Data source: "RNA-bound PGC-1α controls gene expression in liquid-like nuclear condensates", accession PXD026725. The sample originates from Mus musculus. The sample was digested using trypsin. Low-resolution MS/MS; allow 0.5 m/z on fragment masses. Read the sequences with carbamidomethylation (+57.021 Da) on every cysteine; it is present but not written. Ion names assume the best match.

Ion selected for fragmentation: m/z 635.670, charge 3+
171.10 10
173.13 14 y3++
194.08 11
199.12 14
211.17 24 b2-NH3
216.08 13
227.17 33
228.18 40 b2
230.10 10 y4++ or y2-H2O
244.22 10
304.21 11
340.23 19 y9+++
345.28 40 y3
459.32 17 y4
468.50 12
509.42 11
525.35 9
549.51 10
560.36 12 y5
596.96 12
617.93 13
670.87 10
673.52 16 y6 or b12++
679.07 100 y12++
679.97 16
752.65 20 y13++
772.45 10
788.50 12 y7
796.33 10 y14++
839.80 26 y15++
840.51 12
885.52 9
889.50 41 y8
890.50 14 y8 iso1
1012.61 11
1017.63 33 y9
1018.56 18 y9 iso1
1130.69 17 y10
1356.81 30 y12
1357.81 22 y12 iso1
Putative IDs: {"VQSSFPEIKTDITNPTK": 0.99}
Modifications: none | Explained intensity: 69% | Cleavages seen: 11 of 16 | From protein: Microtubule-associated protein (Map4, A0A0G2JFH2) | Residues: 698-714 | Observed mass: 1903.988 Da